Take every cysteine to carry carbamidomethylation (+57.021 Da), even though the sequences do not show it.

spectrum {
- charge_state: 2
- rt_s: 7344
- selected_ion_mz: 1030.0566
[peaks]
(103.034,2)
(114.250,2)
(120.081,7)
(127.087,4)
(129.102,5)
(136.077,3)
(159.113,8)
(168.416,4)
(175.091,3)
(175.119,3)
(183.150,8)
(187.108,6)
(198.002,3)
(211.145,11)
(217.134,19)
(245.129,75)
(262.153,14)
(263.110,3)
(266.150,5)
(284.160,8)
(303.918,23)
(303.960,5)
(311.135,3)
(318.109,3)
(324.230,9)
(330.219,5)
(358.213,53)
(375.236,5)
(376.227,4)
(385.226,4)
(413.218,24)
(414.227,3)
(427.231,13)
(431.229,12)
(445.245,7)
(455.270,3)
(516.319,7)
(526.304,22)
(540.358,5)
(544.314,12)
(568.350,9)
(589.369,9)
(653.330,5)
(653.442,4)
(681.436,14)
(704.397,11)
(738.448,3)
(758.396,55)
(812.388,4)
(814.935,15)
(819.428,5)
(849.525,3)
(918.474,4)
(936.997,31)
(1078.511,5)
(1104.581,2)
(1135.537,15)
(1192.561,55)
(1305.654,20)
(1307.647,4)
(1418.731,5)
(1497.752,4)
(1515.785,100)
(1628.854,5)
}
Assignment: SVPFLPLLGGCVDDTILSR
Estimated confidence: 90%
PTMs: only the fixed ones
Formula: C92H151N23O28S
Mass error: +8.1 ppm
Backbone bonds with an ion: 16 of 18
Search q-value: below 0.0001
From protein: Large ribosomal subunit protein uL10m (Mrpl10, Q3TBW2)
Species: Mus musculus
Observed mass: 2058.099 Da
Order not shown by the fragments: S1-V2, T15-I16
Ions assigned: 175.12 [y1], 262.15 [y2], 375.24 [y3], 589.37 [y5], 704.40 [y6], 819.43 [y7], 918.47 [y8], 1078.51 [y9], 1135.54 [y10], 1192.56 [y11], 1305.65 [y12], 653.33 [y12++], 1418.73 [y13], 1515.79 [y14], 758.40 [y14++], 1628.85 [y15], 814.94 [y15++], 937.00 [y17++], 187.11 [b2], 284.16 [b3], 431.23 [b4], 544.31 [b5], 245.13 [y2-NH3], 358.21 [y3-NH3], 1497.75 [y14-H2O], 266.15 [b3-H2O], 413.22 [b4-H2O], 526.30 [b5-H2O], 849.53 [b8-H2O], 159.11 [a2], 516.32 [a5], 183.15 [internal LP-CO], 211.15 [internal LP], 324.23 [internal LPL], 568.35 [internal PFLPL], 681.44 [internal PFLPLL], 120.08 [Imm-F]

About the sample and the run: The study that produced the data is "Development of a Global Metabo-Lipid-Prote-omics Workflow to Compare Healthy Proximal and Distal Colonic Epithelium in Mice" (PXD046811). Organism: Mus musculus. Sample details: genotype: wild type; health: healthy. Digest: trypsin. Fragmentation was carried out by HCD, with Q Exactive HF-X as the instrument.